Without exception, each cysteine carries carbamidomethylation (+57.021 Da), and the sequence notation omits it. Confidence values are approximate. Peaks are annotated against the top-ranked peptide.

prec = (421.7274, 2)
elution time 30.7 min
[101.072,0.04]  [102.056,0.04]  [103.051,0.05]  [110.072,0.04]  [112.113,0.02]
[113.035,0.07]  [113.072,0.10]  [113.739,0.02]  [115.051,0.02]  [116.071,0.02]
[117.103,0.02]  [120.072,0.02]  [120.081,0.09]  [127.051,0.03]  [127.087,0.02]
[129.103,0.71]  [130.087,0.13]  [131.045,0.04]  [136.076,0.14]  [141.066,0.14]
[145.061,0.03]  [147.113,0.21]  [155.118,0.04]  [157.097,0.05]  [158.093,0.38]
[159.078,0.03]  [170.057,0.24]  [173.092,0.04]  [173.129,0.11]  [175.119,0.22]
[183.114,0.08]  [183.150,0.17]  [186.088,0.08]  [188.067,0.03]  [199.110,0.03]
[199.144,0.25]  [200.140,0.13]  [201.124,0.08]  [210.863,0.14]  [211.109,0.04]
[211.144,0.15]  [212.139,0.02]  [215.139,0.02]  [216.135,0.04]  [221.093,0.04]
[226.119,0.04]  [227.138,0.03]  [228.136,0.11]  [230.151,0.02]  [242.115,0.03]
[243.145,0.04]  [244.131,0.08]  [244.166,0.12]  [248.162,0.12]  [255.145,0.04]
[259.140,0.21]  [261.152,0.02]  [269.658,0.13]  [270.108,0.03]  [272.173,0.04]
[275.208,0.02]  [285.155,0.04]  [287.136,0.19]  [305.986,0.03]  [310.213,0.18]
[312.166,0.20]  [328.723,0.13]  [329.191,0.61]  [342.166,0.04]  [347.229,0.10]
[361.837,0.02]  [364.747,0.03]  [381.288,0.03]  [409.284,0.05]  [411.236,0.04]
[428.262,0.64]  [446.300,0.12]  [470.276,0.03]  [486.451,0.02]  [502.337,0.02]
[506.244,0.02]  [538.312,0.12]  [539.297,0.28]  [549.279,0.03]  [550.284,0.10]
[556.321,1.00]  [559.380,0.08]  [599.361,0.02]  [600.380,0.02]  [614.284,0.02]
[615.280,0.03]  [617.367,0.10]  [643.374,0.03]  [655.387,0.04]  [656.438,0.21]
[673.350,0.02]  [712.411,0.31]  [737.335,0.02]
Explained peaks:
y5+	556.32
internal GV-CO	129.10
y4+	428.26
y3+	329.19
y1-NH3+	158.09
y7+	712.41
y5-NH3+	539.30
b2-H2O+	170.06
y1+	175.12
a3+	259.14
y3-NH3+	312.17
b3+	287.14
internal VQ-CO	200.14
internal VQ	228.14
internal GV	157.10
a1+	103.05
Imm-Q	101.07
y2-NH3+	255.15
y6+	655.39
internal GVQ	285.16
b1+	131.05
y2+	272.17
y4-NH3+	411.24
b2+	188.07
Best match: (+43.01)-SGVQVGPR, probability 0.90
Modified residues: carbamylation on the N-terminus | Monoisotopic mass: 841.4406 Da | Intensity explained: 54% | Bonds covered: 7 of 7 | Taxon: Clostridioides difficile

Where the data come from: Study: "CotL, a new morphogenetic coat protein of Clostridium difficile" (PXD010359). Sample species: Clostridioides difficile 630. Experimental condition: strain: 630; material: spores; extract: total spore proteins, urea 8 M. Proteolysis: trypsin. MS instrument: Q Exactive HF | fragmentation: HCD.